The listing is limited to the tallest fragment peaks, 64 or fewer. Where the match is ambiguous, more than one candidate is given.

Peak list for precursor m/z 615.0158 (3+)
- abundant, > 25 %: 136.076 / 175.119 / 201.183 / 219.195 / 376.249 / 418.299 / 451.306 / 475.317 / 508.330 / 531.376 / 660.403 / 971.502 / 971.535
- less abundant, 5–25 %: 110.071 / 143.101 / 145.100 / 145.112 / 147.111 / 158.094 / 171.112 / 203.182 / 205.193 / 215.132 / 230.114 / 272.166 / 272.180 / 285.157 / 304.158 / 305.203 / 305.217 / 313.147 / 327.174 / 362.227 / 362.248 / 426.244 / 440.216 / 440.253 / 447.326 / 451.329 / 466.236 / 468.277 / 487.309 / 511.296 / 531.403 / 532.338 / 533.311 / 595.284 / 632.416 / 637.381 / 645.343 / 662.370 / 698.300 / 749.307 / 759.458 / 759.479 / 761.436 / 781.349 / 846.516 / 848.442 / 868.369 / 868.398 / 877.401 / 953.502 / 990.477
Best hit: (+304.21)-GIGQVLPTQLVEER
Confidence: 99%
Other possibilities: -
Molecular formula: C74[13C]7H139N22[15N]O25 | Theoretical neutral mass: 1842.0518 Da | Explained intensity: 23% | Bond coverage: 7 of 13 | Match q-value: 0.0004 | From protein: Focal adhesion kinase 1 (PTK2, A0ABI7WG58) | Position in protein: 851-864 | Organism: Felis catus | Neutral mass: 1842.026 Da
Peak assignments: 175.119 y(1), 304.158 y(2), 971.502 y(8), 475.317 b(2), 532.338 b(3), 660.403 b(4), 759.458 b(5), 158.094 y(1)-NH3, 953.502 y(8)-H2O, 447.326 a(2), 285.157 GQV internal

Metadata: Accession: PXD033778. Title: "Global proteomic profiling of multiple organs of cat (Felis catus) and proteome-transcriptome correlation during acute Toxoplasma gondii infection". The sample comes from Felis catus. The sample: time: 7 days post-infection. Proteins were proteolysed with trypsin. Instrument for these spectra: TripleTOF 5600.